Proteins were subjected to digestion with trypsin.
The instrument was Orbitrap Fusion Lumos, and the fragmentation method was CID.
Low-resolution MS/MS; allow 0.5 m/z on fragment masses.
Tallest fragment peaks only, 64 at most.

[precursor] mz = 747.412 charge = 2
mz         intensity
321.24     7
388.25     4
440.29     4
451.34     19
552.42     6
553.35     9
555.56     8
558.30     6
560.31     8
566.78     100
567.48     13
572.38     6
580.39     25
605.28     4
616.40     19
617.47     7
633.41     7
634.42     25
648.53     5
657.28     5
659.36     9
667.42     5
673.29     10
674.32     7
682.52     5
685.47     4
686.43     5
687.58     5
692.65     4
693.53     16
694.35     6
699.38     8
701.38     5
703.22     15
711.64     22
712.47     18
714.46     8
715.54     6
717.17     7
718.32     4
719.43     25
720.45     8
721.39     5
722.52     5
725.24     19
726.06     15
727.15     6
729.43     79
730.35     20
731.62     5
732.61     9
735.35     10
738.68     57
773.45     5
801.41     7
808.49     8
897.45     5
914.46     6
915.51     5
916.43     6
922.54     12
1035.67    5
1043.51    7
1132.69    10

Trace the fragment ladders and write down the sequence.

Precursor m/z = 747.412, charge = 2+, neutral mass = 1492.809 Da.

y series, read from the C-terminus, beginning at water plus a proton (19.018):
y1 451.34: +432.32 = K(+304.21)
y2 580.39: +129.05 = E
y3 693.53: +113.14 = L/I
y4 808.49: +114.96 = D
y5 922.54: +114.05 = N
y6 1035.67: +113.13 = L/I
y7 1132.69: +97.02 = P
Gap from the last y ion to MH+: 361.13 = a gap of unknown composition

Stepping through the b ions from the N-terminus, beginning from a proton (1.007):
b? 572.38: +571.37 = a gap of unknown composition
b? 686.43: +114.05 = N
b? 801.41: +114.98 = D
b? 914.46: +113.05 = L/I
b? 1043.51: +129.05 = E
Between the last b ion and the whole peptide (MH+ - H2O): 432.30 = K(+304.21)

What the steps support is <gap 361.13>PLNDLEK[+304.2071]; they leave the rest open. L = Leu or Ile.

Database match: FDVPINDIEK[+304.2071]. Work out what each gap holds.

Gap 361.13 -> FDV (361.164)
The peptide's calculated mass is 1492.810 Da.

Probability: 99%
Interpreted peaks:
y7++ 566.78
prec-H2O++ 738.68
y2 580.39
y1 451.34
y8++ 616.40
y3 693.53
y5 922.54
y7 1132.69
y4 808.49
b7 801.41
b9 1043.51
b5 572.38
b8 914.46
y3 isotope 694.35
b6 686.43
a7 773.45
y6 1035.67
b8-NH3 897.45